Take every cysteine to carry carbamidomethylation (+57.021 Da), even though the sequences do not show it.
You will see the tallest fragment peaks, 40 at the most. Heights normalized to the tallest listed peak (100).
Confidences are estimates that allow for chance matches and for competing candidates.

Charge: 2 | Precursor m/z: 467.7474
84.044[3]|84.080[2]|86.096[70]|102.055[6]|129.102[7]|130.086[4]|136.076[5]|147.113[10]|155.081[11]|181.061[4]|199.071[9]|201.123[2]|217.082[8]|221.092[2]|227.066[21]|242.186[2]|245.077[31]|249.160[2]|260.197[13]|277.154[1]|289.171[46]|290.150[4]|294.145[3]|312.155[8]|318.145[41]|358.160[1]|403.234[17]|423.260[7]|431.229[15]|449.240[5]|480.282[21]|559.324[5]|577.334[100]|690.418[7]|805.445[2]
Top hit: EDIPGYLK (prob. 99%)
Mass error: -0.5 ppm
Matched intensity: 89%
Neutral mass: 933.480 Da
Residues whose order the peaks leave open: none
Labelled peaks: 84.044 = imm(E-18); 84.080 = imm(K-17); 86.096 = imm(L/I); 102.055 = a1; 129.102 = y1-18; 130.086 = y1-17; 136.076 = imm(Y); 147.113 = y1; 155.081 = internal PG; 217.082 = a2; 221.092 = internal GY; 227.066 = b2-18; 242.186 = y2-18; 245.077 = b2; 249.160 = internal YL-28; 260.197 = y2; 277.154 = internal YL; 289.171 = y5^2; 318.145 = internal PGY; 358.160 = b3; 423.260 = y3; 431.229 = internal IPGY; 480.282 = y4; 577.334 = y5; 690.418 = y6; 805.445 = y7

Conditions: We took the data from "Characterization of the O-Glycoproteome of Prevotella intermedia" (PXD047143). The biological material was derived from Prevotella intermedia ATCC 25611 = DSM 20706. Experimental condition: strain: ATCC 25611. The digestion used trypsin. Spectrometer: Orbitrap Fusion Lumos.